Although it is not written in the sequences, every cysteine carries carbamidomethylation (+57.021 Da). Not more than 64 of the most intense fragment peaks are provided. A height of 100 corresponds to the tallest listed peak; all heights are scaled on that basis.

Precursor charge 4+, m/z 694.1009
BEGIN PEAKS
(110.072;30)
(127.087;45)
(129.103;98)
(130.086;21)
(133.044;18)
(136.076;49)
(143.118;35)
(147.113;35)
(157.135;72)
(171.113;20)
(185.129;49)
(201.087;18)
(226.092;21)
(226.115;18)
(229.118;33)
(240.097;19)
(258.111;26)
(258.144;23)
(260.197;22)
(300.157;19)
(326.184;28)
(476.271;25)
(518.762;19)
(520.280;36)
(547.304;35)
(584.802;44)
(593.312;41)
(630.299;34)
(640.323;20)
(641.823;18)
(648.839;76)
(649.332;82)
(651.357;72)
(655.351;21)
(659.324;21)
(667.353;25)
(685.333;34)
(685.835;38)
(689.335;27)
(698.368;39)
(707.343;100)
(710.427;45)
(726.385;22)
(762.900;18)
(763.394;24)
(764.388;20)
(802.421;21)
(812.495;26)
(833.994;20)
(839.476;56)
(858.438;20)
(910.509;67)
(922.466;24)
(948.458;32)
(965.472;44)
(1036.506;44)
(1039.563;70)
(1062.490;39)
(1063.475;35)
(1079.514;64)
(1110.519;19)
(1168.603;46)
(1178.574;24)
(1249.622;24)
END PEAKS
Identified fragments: 147.113 -> y(1), 476.271 -> y(4), 547.304 -> y(5), 707.343 -> y(6), 965.472 -> y(8), 1079.514 -> y(9), 1178.574 -> y(10), 1249.622 -> y(11), 185.129 -> b(2), 710.427 -> b(6), 839.476 -> b(7), 910.509 -> b(8), 1039.563 -> b(9), 520.280 -> b(9)++, 1168.603 -> b(10), 584.802 -> b(10)++, 648.839 -> b(11)++, 698.368 -> b(12)++, 762.900 -> b(13)++, 948.458 -> b(17)++, 129.103 -> y(1)-H2O, 130.086 -> y(1)-NH3, 258.144 -> y(2)-H2O, 689.335 -> y(6)-H2O, 1062.490 -> y(9)-NH3, 640.323 -> b(11)-NH3++, 157.135 -> a(2), 143.118 -> int. AV-CO, 171.113 -> int. AV, 201.087 -> int. EA, 229.118 -> int. VE, 240.097 -> int. QE-H2O, 258.111 -> int. QE, 300.157 -> int. VEA, 133.044 -> imm(C(cam))
First choice: LAQRLQEAEEQVEAVNSK(+43.01)CASLEK (85%) / anything else (15%)
Modifications: carbamylation on K18; Calculated mass: 2772.3712 Da; Share of listed intensity explained: 61%; Backbone bonds with an ion: 17 of 23; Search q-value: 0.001; Measured neutral mass: 2772.374 Da

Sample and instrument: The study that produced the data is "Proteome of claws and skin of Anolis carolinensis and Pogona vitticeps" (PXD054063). Species in the dataset: Anolis carolinensis and Pogona vitticeps. Experimental condition: material: back skin. Proteolytic enzyme: trypsin. Mass spectrometer: Orbitrap Exploris 480. Fragmentation method: HCD.